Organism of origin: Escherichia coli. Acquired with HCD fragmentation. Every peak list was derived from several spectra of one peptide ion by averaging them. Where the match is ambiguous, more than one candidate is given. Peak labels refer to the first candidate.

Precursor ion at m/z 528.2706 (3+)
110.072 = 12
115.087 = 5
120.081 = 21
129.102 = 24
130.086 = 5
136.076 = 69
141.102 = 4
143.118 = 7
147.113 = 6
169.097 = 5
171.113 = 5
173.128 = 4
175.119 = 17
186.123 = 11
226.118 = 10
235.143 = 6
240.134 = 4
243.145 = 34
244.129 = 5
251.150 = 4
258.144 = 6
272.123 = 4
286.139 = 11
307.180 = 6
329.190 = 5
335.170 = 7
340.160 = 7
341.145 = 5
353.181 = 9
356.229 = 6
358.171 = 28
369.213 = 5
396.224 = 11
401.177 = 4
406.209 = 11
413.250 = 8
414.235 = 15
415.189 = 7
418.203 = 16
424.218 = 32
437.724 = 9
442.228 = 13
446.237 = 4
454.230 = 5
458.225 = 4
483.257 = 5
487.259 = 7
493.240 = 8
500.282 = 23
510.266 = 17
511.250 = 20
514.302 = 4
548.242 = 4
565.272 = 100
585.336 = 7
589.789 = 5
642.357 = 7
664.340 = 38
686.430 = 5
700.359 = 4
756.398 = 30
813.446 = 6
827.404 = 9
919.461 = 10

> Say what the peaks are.
m/z 175.119: y1
m/z 418.203: y3
m/z 565.272: y4
m/z 664.340: y5
m/z 827.404: y6
m/z 171.113: b2
m/z 356.229: b3
m/z 514.302: b5
m/z 585.336: b6
m/z 642.357: b7
m/z 756.398: b8
m/z 919.461: b9
m/z 401.177: y3-NH3
m/z 548.242: y4-NH3
m/z 143.118: a2
m/z 120.081: F immonium
m/z 136.076: Y immonium

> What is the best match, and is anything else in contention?
- VAK(+57.02)SAAGNYVFNER (probable, 90%)
- (+57.02)-VAKSAAGNYVFNER (unlikely, 5%)

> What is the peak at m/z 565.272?
The annotation at m/z 565.272 is y4, which stands for the last 4 residues (FNER), charge 1+.